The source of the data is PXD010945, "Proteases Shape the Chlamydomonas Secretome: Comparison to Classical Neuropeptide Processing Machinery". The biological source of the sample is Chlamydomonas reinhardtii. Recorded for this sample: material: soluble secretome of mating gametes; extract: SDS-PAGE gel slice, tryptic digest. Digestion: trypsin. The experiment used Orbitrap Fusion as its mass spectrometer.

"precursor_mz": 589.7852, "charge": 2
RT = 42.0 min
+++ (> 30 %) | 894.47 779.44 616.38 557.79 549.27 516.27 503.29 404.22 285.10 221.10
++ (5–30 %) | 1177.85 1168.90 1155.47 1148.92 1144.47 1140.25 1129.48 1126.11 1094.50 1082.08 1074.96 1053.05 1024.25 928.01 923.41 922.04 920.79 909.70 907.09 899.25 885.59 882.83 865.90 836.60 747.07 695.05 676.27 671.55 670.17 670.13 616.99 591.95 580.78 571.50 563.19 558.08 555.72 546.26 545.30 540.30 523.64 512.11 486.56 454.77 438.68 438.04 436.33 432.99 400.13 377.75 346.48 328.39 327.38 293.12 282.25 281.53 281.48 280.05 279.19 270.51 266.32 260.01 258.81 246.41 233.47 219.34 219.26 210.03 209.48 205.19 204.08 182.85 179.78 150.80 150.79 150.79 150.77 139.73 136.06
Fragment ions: y4 404.22; y5 +V 503.29; y6 +L 616.38; y7 +Y 779.44; y8 +D 894.47; y9^2 +H 516.27; b2 +M(ox)H 285.10; b3 +D 400.13; b4 +Y 563.19; b5 +L 676.27; b2-CH4SO 221.10; precursor-CH4SO^2 557.79; precursor-H2O^2 580.78
Hits: {"M(ox)HDYLVATGR": 0.99}
PTMs: oxidation on M1
Formula: C50H79N15O16S
Theoretical neutral mass: 1177.5550 Da
Explained intensity: 34%
Bond coverage: 6 of 9
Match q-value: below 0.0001
From protein: Aconitate hydratase, mitochondrial (CHLRE_01g042750v5, A0A2K3E7I5)
Position in protein: 344-353